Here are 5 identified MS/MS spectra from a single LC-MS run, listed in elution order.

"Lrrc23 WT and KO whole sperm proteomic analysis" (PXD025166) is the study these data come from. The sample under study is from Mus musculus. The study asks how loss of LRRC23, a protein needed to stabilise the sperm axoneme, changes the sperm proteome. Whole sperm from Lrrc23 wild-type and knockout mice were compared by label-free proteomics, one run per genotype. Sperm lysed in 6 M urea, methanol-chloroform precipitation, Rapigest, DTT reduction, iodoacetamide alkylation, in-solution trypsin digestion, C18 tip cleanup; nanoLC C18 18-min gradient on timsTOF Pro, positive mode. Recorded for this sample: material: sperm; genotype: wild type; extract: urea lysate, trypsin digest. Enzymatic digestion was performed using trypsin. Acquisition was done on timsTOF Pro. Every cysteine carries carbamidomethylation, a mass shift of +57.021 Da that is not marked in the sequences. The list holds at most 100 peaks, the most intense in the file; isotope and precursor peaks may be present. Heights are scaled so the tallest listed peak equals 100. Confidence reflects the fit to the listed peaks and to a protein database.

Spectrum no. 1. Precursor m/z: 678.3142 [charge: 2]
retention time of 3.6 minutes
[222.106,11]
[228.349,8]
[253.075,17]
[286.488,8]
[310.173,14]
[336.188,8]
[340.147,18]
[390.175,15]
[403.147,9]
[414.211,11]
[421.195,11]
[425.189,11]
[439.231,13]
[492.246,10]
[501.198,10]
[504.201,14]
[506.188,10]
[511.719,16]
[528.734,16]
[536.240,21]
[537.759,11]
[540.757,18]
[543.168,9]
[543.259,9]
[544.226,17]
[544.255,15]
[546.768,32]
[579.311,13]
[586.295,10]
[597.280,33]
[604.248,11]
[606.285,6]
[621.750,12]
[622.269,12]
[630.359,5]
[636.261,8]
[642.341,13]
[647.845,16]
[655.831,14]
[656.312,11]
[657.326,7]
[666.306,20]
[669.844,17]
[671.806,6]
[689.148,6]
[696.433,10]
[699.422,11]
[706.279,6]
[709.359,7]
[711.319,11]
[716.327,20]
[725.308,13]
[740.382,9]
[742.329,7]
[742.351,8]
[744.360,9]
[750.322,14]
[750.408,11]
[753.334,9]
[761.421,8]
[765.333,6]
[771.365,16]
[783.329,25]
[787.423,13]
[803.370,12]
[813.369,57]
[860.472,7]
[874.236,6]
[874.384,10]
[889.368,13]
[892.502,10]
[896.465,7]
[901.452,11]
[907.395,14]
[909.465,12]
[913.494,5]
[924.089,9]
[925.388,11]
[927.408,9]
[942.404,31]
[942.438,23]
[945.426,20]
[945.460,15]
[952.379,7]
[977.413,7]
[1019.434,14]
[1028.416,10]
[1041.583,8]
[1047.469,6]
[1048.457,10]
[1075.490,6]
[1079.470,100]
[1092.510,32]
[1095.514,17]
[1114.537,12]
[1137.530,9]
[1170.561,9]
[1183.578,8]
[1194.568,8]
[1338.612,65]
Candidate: LYHEATSDTYR [99%]
Error: -1.1 ppm | Cleavages seen: 5 of 10 | Species: Mus musculus | Precursor neutral mass: 1354.614 Da
Peak identities: 439.231 y3, 742.329 y6, 813.369 y7, 942.404 y8, 1079.470 y9, 414.211 b3, 543.259 b4, 536.240 y4-H2O, 725.308 y6-NH3, 925.388 y8-NH3

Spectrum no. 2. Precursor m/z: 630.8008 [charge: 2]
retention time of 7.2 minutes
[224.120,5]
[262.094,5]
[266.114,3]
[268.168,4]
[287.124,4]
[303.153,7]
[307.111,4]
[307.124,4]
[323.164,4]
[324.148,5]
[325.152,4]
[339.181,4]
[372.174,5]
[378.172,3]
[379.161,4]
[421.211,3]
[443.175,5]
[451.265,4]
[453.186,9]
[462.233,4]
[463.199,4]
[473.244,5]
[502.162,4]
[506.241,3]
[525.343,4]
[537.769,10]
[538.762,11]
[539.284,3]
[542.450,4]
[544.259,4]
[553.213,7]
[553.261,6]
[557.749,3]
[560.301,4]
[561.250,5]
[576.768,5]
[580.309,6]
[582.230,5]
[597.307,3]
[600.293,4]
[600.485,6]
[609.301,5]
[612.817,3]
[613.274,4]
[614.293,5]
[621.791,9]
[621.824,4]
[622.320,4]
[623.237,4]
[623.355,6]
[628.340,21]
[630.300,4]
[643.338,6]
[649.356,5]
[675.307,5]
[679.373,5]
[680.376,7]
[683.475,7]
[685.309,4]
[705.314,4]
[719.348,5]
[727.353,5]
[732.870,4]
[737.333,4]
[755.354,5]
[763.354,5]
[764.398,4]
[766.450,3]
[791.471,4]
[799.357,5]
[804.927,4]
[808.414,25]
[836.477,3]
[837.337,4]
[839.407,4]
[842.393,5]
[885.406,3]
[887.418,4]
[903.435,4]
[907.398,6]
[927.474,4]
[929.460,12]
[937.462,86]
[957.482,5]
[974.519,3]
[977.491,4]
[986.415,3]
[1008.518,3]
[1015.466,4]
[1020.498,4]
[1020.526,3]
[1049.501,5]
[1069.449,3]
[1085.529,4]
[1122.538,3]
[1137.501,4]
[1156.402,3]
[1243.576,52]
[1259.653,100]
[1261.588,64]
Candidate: WHEEVEIYR [99%]
Error: -5.1 ppm | Cleavages seen: 6 of 8 | Species: Bos taurus | Precursor neutral mass: 1259.587 Da
Peak identities: 451.265 y3, 580.309 y4, 679.373 y5, 808.414 y6, 937.462 y7, 537.769 y8^2+, 324.148 b2, 453.186 b3, 582.230 b4, 621.791 p-H2O^2+

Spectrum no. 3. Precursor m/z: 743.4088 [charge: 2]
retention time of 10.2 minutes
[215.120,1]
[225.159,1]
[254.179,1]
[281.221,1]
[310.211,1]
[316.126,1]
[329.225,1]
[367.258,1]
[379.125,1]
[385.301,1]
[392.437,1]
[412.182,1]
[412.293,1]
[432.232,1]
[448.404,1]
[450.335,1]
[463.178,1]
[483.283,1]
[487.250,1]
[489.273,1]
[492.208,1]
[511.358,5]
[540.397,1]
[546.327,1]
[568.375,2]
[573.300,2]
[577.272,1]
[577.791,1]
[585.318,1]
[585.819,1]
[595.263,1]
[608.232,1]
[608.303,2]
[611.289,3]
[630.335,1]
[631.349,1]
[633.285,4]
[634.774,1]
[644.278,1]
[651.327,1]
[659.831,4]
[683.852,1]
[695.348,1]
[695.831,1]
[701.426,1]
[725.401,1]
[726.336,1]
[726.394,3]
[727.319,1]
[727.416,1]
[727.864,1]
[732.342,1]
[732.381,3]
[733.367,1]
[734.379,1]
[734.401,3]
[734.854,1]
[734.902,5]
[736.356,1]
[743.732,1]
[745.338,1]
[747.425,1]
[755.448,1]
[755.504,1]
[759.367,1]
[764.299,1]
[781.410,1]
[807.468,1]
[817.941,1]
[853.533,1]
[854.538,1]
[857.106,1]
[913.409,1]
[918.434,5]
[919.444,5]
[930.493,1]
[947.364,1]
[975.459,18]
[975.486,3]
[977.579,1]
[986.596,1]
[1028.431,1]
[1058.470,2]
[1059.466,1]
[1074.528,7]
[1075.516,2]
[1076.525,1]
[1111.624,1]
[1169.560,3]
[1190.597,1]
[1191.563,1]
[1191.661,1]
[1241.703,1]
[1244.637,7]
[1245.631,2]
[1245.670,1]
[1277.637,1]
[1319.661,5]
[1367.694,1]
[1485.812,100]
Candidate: KLGLVGWVQNTDR [90%]
Error: -4.7 ppm | Cleavages seen: 5 of 12 | Species: Mus musculus | Precursor neutral mass: 1484.803 Da
Peak identities: 633.285 y5, 918.434 y7, 975.459 y8, 1074.528 y9, 1244.637 y11, 412.293 b4, 511.358 b5, 568.375 b6, 853.533 b8, 585.318 y10-H2O^2+, 225.159 b2-NH3, 734.401 p-H2O^2+, 734.902 p-NH3^2+, 1485.812 p, 585.819 y10-H2O^2+ 13C, 854.538 b8 13C, 919.444 y7 13C, 1245.631 y11 13C

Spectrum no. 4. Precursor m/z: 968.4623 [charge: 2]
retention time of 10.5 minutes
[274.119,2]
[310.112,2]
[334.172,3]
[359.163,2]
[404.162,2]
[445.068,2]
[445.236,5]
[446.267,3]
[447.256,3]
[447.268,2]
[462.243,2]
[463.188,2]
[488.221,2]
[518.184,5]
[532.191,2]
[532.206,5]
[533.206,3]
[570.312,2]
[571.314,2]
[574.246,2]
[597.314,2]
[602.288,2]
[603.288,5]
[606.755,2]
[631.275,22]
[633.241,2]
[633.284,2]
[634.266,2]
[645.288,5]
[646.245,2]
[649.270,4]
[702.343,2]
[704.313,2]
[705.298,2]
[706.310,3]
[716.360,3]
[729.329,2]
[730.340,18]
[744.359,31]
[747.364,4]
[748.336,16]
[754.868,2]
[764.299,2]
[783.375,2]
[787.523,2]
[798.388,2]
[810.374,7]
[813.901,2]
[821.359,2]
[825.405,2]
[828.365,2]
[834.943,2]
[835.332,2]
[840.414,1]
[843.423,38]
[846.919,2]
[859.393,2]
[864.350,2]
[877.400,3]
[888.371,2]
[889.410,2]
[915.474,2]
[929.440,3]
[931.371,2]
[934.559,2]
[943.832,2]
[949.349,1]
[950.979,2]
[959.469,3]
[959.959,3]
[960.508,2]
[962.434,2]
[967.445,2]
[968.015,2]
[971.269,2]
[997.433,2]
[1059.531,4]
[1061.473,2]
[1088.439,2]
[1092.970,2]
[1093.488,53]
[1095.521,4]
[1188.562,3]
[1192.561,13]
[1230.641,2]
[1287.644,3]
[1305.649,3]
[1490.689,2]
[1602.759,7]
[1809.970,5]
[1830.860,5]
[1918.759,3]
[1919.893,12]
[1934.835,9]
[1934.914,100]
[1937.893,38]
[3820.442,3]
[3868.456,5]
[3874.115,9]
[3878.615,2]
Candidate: ICEEVIVPENTNSEFR [90%]
Error: +2.9 ppm | Cleavages seen: 5 of 15 | Species: Mus musculus | Precursor neutral mass: 1934.910 Da
Peak identities: 1093.488 y9, 1192.561 y10, 1305.649 y11, 274.119 b2, 532.206 b4, 631.275 b5, 744.359 b6, 843.423 b7, 1287.644 y11-H2O, 825.405 b7-H2O, 716.360 a6, 959.469 p-H2O^2+, 959.959 p-NH3^2+, 533.206 b4 13C

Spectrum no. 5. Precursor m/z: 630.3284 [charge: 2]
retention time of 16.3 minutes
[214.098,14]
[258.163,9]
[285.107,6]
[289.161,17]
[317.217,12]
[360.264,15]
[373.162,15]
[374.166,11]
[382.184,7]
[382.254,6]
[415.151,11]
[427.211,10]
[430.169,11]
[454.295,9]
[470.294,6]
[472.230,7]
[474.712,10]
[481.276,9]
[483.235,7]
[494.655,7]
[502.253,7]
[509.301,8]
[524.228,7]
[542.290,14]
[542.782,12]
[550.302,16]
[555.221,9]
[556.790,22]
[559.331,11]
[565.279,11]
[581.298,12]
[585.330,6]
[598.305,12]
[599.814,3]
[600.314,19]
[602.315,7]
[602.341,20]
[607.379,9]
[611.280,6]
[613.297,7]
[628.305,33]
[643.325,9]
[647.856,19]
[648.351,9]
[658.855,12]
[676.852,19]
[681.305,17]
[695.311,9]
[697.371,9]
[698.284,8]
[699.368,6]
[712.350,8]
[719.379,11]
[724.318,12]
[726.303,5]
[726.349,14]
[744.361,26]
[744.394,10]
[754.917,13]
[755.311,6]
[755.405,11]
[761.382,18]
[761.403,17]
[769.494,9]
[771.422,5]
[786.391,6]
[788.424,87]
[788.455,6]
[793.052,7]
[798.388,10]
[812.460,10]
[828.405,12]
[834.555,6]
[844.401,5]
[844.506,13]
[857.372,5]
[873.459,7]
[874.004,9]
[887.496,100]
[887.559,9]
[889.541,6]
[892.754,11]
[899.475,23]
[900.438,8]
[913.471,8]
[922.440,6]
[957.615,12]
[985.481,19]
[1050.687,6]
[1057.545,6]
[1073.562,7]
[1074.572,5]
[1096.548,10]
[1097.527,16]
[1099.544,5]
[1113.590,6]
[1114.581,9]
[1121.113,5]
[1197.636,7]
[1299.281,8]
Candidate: WWVWNEVLK [90%]
Error: -6.1 ppm | Cleavages seen: 4 of 8 | Species: Mus musculus | Precursor neutral mass: 1258.642 Da
Peak identities: 602.341 y5, 788.424 y6, 887.496 y7, 1073.562 y8, 373.162 b2, 472.230 b3, 470.294 y4-H2O, 585.330 y5-NH3, 755.311 b5-NH3, 430.169 int WNE, 1074.572 y8 13C